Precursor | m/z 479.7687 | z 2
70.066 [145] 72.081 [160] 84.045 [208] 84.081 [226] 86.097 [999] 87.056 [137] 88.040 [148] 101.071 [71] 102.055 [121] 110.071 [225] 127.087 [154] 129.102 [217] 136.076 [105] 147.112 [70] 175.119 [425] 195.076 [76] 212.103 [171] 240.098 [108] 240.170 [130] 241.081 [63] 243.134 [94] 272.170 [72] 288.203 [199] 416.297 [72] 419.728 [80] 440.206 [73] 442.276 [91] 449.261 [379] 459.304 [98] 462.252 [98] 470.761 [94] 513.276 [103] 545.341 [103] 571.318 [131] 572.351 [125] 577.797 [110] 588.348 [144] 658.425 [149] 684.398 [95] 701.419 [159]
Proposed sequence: QELEK[Carbamyl]IR, probability 90%
Formula: C40H71N13O14; Monoisotopic mass: 957.5243 Da; Mass error: -1.6 ppm; Share of listed intensity explained: 46%; Backbone bonds with an ion: 4 of 6; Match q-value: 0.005
Interpreted peaks:
86.097 L/I immonium
175.119 y1
84.045 E-H2O immonium
288.203 y2
588.348 y4
571.318 y4-NH3
102.055 E immonium
240.098 b2-H2O
459.304 y3
684.398 y5-NH3
243.134 internal-EL
470.761 p-H2O++
442.276 y3-NH3
101.071 a1
241.081 b2-NH3

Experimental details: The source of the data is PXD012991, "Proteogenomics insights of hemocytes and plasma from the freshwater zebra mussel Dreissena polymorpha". The specimen is from Dreissena polymorpha. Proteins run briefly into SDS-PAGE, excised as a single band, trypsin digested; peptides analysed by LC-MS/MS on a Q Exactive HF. Protein digestion was performed with trypsin.